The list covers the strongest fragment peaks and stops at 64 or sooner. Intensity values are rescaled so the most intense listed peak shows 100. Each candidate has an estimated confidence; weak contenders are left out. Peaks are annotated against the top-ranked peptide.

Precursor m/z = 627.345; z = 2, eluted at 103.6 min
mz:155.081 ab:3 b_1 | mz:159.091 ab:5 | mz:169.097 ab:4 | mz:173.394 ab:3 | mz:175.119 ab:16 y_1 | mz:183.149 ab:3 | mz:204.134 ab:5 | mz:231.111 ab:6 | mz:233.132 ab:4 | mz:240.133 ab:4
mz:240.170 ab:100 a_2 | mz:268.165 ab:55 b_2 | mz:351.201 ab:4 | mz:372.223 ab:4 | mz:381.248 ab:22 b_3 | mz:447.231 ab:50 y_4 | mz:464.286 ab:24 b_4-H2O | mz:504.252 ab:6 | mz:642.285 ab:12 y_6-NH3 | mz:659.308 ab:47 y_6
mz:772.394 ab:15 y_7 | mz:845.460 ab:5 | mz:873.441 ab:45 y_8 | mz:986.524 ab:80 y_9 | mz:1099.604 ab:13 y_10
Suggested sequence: [Carbamidomethyl]-PIITLPDGSQR (prob. 0.80)

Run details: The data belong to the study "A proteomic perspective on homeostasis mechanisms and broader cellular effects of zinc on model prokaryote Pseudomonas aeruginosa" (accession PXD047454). Biological source: Pseudomonas aeruginosa PAO1. The digestion used trypsin. Data acquired on Q Exactive.